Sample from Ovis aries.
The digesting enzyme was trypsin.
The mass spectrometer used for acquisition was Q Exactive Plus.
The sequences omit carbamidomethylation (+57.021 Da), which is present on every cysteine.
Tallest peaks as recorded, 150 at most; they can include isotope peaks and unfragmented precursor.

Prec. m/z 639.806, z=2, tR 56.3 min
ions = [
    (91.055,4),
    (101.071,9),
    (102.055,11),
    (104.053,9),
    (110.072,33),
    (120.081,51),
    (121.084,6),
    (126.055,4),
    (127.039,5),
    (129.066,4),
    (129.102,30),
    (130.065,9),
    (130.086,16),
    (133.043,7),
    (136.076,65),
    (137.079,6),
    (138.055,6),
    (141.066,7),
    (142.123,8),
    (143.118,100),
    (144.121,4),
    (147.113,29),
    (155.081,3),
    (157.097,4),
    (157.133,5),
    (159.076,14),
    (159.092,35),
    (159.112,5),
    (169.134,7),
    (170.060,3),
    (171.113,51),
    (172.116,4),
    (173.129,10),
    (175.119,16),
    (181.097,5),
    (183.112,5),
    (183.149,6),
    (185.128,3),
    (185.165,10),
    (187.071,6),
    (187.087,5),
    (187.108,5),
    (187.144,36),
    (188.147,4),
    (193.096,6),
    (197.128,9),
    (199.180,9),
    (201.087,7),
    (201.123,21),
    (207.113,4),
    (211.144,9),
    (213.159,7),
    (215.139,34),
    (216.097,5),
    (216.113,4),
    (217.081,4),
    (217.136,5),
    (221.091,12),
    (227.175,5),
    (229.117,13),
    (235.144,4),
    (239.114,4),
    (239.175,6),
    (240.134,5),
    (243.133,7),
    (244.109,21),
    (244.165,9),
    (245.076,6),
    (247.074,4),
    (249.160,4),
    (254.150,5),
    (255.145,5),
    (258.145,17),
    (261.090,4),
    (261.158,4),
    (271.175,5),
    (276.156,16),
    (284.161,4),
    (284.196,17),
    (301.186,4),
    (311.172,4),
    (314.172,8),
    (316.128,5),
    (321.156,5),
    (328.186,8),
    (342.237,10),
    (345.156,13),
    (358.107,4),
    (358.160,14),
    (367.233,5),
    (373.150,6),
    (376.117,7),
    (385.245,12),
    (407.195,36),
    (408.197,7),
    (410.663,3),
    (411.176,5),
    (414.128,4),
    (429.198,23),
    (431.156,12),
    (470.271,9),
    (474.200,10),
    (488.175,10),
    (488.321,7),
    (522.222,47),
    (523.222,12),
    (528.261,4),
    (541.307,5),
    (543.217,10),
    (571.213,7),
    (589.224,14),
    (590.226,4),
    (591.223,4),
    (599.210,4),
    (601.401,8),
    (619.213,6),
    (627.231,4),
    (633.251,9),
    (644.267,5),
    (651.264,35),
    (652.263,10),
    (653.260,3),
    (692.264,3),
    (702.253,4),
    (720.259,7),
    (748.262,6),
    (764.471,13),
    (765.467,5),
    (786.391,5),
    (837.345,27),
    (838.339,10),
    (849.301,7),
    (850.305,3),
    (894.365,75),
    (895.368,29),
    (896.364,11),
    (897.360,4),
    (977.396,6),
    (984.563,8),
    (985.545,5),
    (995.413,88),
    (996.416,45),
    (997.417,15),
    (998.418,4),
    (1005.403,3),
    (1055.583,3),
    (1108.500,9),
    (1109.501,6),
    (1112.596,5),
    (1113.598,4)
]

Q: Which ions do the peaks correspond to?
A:
102.055 Imm-E
104.053 Imm-M
129.102 y1-18
130.086 y1-17
141.066 int(TG-18)
143.118 a2
144.121 a2 isotope
147.113 y1
159.076 int(TG)
159.092 Imm-W
171.113 b2
172.116 b2 isotope
187.144 int(IT-28)
188.147 int(IT-28) isotope
197.128 int(IT-18)
199.180 int(LI-28)
215.139 int(IT)
216.113 int(GW-28)
217.081 int(ED-28)
227.175 int(LI)
244.109 int(GW)
245.076 int(ED)
247.074 int(DM)
258.145 y2-18
261.090 int(ME)
276.156 y2
284.196 b3
316.128 int(WE)
345.156 int(TGW)
358.107 int(EDM-18)
367.233 b4-18
373.150 int(GWE)
376.117 int(EDM)
385.245 b4
407.195 y3
408.197 y3 isotope
410.663 y6-17^2+
431.156 int(WED)
474.200 int(TGWE)
488.175 int(GWED)
522.222 y4
523.222 y4 isotope
633.251 y5-18
651.264 y5
652.263 y5 isotope
653.260 y5 2nd isotope
837.345 y6
894.365 y7
895.368 y7 isotope
896.364 y7 2nd isotope
897.360 y7 3rd isotope
977.396 y8-18
995.413 y8
996.416 y8 isotope
997.417 y8 2nd isotope
998.418 y8 3rd isotope
1108.500 y9
1109.501 y9 isotope

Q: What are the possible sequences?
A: GLITGWEDMEK
Posterior probability: 99%

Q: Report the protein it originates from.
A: Actin related protein T2 (ACTRT2, A0AC11D443), residues 78 to 88.

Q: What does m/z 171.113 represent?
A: Peak at m/z 171.113, assigned b2: the first 2 residues (GL), charge 1+.

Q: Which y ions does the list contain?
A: y1, y2, y3, y4, y5, y6, y7, y8 and y9.

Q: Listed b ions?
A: b2, b3 and b4.